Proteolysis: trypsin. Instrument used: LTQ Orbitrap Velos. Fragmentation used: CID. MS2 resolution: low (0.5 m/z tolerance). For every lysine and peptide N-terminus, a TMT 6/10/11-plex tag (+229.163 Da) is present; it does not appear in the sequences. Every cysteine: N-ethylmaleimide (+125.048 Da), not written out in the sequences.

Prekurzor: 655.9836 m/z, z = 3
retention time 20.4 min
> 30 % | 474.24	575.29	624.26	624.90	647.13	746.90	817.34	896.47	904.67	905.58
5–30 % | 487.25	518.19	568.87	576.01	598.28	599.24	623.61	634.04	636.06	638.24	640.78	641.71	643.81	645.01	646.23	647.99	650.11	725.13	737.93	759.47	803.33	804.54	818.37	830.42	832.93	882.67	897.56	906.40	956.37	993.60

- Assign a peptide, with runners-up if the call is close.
  EDCDRYALQSQQR - firm, 99%

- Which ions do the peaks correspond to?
  y11²⁺ (746.90), y9²⁺ (575.29), b4 (817.34), b12²⁺ (896.47), b2 (474.24), y6 (759.47), b5²⁺ (487.25), prec-H2O³⁺ (650.11), b6²⁺ (568.87), y8 (993.60), b9²⁺ (725.13), b4 isotope (818.37), y12²⁺ (804.54), y4 (518.19), b5-NH3 (956.37), y7 (830.42)

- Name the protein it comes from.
  3-ketoacyl-CoA thiolase, mitochondrial (Acaa2, Q8BWT1), residues 177 to 189.

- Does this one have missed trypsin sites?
  The peptide has 1, after R5.

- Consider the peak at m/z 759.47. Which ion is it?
  mz=759.47; ion=y6; description=the last 6 residues (LQSQQR), charge 1+